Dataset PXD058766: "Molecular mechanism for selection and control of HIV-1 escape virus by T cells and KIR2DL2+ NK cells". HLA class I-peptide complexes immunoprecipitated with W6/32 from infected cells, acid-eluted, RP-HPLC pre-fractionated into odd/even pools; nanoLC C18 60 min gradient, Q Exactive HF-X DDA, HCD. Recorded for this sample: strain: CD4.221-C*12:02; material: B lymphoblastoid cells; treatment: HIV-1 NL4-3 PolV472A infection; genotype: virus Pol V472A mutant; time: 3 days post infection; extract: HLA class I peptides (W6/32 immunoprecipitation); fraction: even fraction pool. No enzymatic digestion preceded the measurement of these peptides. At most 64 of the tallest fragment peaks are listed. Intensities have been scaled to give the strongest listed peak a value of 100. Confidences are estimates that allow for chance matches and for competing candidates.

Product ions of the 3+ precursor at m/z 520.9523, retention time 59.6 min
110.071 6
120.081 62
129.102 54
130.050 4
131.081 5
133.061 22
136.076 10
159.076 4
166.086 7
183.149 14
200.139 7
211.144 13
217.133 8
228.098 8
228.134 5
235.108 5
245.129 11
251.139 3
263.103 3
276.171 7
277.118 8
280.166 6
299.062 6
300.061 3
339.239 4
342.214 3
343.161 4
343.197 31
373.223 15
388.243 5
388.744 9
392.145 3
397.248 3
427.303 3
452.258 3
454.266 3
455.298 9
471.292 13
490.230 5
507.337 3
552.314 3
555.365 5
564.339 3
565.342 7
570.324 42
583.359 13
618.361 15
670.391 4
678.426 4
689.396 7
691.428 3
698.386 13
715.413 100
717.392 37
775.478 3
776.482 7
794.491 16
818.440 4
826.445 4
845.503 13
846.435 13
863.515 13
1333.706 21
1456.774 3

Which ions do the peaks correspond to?
  133.061 y1
  343.197 y3
  471.292 y4
  618.361 y5
  715.413 y6
  342.214 b3
  455.298 b4
  570.324 b5
  717.392 b6
  846.435 b7
  228.134 y2-H2O
  454.266 y4-NH3
  698.386 y6-NH3
  826.445 y7-H2O
  211.144 b2-NH3
  552.314 b5-H2O
  427.303 a4
  689.396 a6
  818.440 a7
  217.133 internal PF-CO
  235.108 internal DF-CO
  245.129 internal PF
  263.103 internal DF
  276.171 internal FK
  277.118 internal FE
  339.239 internal KPI
  343.161 internal NID
  373.223 internal PFK
  392.145 internal DFE
  490.230 internal NIDF
  583.359 internal PFKPI
  120.081 Imm-F

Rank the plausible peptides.
KVNIDFEPFKPIN
Match confidence: 99%
Not ruled out: none

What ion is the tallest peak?
Peak at m/z 715.413, assigned y6: the last 6 residues (PFKPIN), charge 1+.